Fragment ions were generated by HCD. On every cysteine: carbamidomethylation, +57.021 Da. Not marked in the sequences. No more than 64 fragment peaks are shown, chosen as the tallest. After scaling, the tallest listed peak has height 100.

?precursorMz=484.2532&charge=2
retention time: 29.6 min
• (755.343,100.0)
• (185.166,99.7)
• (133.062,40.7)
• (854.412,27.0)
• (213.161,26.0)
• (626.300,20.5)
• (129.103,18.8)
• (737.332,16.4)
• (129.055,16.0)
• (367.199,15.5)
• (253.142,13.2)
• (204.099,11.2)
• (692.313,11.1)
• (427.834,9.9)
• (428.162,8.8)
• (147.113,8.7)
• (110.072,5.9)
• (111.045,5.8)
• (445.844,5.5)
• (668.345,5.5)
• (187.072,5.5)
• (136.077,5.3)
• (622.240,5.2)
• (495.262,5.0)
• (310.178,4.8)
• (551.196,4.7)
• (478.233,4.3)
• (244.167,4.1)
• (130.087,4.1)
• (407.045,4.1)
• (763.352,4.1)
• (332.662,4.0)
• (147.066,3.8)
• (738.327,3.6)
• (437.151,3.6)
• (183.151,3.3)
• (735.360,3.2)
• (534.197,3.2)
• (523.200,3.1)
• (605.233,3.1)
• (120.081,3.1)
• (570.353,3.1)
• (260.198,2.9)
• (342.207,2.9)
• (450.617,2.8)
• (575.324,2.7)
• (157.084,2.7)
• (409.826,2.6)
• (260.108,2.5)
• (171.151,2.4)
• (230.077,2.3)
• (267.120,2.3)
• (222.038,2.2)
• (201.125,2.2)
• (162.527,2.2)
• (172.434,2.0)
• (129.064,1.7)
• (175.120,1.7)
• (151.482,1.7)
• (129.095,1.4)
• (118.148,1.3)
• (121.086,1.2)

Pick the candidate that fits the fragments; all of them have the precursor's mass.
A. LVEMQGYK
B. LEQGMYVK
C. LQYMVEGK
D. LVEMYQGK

LVEMQGYK, candidate A. Match counts for b and y ions: 9 for A, 2 for B, 2 for C and 7 for D.

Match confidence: 0.99
Peak assignments:
y1 147.11
y2 310.18
y3 367.20
y4 495.26
y5 626.30
y6 755.34
y7 854.41
b2 213.16
b3 342.21
y1-18 129.10
y1-17 130.09
y4-17 478.23
y6-18 737.33
a2 185.17
int. MQ 260.11
immonium Y 136.08